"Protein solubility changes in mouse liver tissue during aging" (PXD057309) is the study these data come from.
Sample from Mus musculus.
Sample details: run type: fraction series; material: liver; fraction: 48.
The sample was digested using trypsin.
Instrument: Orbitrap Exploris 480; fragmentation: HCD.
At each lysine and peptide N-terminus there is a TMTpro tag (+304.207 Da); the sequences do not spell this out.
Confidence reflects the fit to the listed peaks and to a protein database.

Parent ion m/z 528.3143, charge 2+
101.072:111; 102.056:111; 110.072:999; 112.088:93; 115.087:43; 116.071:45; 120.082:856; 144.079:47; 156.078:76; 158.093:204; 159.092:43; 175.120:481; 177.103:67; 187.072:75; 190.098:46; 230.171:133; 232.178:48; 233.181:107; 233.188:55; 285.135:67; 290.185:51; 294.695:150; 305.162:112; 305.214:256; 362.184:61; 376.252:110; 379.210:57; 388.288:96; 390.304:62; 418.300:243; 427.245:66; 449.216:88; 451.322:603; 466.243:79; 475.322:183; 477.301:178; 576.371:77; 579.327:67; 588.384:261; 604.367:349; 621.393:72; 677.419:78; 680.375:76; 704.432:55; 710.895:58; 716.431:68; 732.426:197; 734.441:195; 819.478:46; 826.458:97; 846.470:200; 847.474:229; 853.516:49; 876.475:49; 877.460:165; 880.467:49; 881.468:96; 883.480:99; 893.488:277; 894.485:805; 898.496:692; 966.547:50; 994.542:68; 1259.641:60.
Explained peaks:
175.120: y1
379.210: y3
466.243: y4
579.327: y5
680.375: y6
376.252: b1
477.301: b2
677.419: b4
734.441: b5
158.093: y1-NH3
305.162: y2-NH3
362.184: y3-NH3
449.216: y4-NH3
716.431: b5-H2O
112.088: Imm-R-NH3
120.082: Imm-F
305.214: cleaved tag
Best hit: ATLSGFR
Probability: 99%
Modifications: only the fixed ones
Molecular formula: C41[13C]7H79N11[15N]2O13
Calculated monoisotopic mass: 1054.6096 Da
Mass error: +4.2 ppm
Backbone bonds with an ion: 6 of 6
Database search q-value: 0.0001
Source protein: Beta-galactoside alpha-2,6-sialyltransferase 1 (St6gal1, Q64685)
Taxon: Mus musculus